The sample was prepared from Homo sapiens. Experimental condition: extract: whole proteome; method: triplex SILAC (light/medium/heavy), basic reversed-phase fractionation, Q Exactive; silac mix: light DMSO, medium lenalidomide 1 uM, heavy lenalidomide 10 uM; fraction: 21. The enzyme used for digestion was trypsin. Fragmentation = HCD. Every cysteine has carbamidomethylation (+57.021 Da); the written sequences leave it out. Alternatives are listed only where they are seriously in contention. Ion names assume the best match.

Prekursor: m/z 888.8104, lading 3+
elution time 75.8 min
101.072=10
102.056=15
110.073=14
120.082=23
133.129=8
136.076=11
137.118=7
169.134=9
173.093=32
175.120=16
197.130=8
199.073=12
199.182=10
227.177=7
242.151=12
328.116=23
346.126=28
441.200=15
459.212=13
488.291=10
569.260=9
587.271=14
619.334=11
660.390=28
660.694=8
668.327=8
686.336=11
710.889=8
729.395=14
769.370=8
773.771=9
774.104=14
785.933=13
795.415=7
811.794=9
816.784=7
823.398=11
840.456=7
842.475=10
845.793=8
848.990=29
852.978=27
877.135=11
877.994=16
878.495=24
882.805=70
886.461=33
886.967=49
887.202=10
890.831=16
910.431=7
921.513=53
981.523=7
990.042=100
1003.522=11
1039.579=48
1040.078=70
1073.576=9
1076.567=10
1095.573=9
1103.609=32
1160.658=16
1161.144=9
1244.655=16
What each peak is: 175.120 -> y1 +R, 660.390 -> y5, 1076.567 -> y9, 1244.655 -> y11 +PA, 729.395 -> y13++ +GR, 785.933 -> y14++ +L, 842.475 -> y15++ +L, 877.994 -> y16++ +A, 921.513 -> y17++ +S, 990.042 -> y18++ +H, 1039.579 -> y19++ +V, 1103.609 -> y20++ +Q, 773.771 -> y21+++ +L, 816.784 -> y22+++ +E, 845.793 -> y23+++ +S, 346.126 -> b3 +ESE, 459.212 -> b4 +L, 587.271 -> b5 +Q, 686.336 -> b6 +V, 823.398 -> b7 +H, 910.431 -> b8 +S, 710.889 -> b13++, 981.523 -> y18-NH3++, 199.073 -> b2-H2O, 328.116 -> b3-H2O, 441.200 -> b4-H2O, 569.260 -> b5-H2O, 668.327 -> b6-H2O, 102.056 -> a1, 882.805 -> p-H2O+++, 199.182 -> int LL-CO, 227.177 -> int LL, 242.151 -> int LQ, 101.072 -> imm(Q), 110.073 -> imm(H), 120.082 -> imm(F), 774.104 -> y21+++ isotope, 878.495 -> y16++ isotope, 1040.078 -> y19++ isotope
Sequence: ESELQVHSALLGRPAPFGDVCLLR - firm
Modifications: only the fixed ones | Theoretical neutral mass: 2663.3854 Da | Precursor mass error: +9.0 ppm | Backbone bonds with an ion: 15 of 23 | Source protein: Centrosomal protein of 85 kDa (CEP85, Q6P2H3) | Protein's organism: Homo sapiens | Precursor neutral mass: 2663.409 Da | Residues the ladder does not order: G12-R13, P14-A15, P16-D19, V20-L23